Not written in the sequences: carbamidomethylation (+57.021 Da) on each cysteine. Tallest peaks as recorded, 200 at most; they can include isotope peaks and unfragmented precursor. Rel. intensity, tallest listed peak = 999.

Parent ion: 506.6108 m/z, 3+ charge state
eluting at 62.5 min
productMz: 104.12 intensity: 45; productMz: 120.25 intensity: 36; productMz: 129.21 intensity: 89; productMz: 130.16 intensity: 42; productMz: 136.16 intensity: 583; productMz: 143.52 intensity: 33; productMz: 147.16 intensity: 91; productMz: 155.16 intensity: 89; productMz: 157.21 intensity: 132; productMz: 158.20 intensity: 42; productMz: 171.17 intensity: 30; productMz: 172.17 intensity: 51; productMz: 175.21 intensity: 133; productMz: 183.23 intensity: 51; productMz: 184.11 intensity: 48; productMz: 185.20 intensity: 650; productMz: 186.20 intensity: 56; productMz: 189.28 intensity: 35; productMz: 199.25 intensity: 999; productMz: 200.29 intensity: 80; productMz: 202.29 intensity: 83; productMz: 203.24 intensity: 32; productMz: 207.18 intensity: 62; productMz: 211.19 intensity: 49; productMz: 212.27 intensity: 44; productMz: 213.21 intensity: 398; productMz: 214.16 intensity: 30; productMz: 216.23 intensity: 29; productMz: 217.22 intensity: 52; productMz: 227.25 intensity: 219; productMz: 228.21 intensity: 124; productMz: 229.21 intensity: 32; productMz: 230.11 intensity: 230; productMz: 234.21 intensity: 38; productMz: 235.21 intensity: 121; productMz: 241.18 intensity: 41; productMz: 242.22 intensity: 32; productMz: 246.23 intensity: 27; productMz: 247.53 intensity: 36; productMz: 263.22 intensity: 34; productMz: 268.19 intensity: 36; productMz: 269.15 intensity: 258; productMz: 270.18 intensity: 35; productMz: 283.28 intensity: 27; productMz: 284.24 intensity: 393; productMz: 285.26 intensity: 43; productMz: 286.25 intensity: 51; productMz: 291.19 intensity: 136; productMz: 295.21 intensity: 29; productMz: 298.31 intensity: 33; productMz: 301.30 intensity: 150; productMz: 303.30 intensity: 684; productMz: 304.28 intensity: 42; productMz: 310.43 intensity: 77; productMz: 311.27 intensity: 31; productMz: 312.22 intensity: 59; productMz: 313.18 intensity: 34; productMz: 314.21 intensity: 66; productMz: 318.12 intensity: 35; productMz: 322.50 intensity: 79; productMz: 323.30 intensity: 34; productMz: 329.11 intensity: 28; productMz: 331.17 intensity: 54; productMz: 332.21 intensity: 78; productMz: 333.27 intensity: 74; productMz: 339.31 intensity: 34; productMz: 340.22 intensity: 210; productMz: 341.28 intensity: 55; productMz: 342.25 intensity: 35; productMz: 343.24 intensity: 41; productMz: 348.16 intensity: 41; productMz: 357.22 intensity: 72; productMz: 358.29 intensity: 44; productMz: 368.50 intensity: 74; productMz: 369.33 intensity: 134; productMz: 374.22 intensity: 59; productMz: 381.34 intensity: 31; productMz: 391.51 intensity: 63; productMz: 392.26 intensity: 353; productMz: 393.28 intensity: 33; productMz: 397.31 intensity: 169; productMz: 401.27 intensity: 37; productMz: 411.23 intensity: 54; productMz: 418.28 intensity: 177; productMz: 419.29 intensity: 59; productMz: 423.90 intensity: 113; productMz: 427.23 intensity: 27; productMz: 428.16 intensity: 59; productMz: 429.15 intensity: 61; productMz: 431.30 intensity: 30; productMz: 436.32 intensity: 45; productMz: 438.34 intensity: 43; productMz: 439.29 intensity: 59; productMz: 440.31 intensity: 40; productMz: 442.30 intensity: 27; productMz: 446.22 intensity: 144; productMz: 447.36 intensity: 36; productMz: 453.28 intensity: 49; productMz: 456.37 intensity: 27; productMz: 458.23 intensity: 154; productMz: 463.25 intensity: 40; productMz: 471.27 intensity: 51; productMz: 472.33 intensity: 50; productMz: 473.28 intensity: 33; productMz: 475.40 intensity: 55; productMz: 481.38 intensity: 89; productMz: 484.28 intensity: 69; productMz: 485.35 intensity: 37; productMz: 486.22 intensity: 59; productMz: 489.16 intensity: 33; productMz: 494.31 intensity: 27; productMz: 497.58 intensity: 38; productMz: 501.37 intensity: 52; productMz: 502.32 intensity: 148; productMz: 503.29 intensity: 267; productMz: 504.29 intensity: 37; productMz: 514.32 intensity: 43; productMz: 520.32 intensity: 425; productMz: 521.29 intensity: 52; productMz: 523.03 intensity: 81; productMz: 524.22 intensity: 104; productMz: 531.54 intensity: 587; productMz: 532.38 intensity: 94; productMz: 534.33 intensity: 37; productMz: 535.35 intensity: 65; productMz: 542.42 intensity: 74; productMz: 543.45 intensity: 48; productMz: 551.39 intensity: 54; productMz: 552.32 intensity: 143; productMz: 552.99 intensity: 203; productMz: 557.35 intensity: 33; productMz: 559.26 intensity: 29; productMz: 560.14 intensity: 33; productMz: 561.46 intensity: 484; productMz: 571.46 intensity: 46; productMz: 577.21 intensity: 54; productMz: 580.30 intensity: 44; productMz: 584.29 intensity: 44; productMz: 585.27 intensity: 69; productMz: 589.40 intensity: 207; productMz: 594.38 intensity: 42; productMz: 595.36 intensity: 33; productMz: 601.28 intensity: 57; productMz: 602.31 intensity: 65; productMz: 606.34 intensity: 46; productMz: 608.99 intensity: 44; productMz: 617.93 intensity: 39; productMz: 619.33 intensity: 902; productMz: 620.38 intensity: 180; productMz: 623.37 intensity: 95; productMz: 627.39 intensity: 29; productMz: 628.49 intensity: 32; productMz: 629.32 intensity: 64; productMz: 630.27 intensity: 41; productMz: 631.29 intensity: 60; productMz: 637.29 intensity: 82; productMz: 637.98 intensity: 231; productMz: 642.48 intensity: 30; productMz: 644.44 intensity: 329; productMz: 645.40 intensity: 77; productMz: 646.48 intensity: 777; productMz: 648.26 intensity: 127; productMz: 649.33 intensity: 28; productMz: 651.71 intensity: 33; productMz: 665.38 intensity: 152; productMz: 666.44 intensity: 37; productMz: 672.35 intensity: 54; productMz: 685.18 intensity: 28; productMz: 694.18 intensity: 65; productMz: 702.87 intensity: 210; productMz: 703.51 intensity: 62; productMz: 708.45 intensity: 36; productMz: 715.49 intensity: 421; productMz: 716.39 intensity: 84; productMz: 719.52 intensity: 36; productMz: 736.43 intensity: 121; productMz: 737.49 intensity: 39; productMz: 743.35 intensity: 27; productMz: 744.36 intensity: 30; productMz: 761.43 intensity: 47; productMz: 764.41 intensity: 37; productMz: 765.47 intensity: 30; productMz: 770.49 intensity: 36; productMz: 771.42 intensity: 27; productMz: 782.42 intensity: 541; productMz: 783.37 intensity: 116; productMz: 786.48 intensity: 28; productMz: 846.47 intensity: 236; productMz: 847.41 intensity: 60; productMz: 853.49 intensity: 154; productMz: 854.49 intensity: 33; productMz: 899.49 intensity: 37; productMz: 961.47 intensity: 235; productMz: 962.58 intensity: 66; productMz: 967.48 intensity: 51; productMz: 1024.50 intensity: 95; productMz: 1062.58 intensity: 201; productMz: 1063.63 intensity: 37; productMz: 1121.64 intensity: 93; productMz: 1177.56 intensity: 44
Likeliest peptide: VLALPGNAYVQTGSK
Confidence in the match: 90%
Lower-ranked matches: n/a
Molecular formula: C68H112N18O21
Monoisotopic mass: 1516.8249 Da
Error: -9.5 ppm
Protein: Uncharacterized protein (SPN3US_0053, G5DEE6)
Species: Salmonella phage
Precursor neutral mass: 1516.811 Da
Assignments:
199.25	b4^2+
619.33	y6
185.20	a2
136.16	imm Y
782.42	y7
561.46	y11^2+
520.32	y5
213.21	b2
284.24	b3
392.26	y4
503.29	y5-NH3
620.38	y6 13C
418.28	y8-H2O^2+
397.31	b4
853.49	y8
665.38	b7
502.32	y5-H2O
552.32	y11-H2O^2+
291.19	y3
736.43	b8
783.37	y7 13C
1024.50	y10
1121.64	y11
147.16	y1
129.21	y1-H2O
551.39	b6
521.29	y5 13C
967.48	y9
737.49	b8 13C
234.21	y2
666.44	b7 13C
899.49	b9
504.29	y5-NH3 13C
854.49	y8 13C
393.28	y4 13C
494.31	b5

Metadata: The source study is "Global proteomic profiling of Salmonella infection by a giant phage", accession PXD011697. Derived from Salmonella phage SPN3US. The sample: material: cells; medium: M9CA medium with glucose. The proteins were cleaved with trypsin. The spectra were recorded on Orbitrap Fusion Lumos. MS2 resolution: low (0.5 m/z tolerance).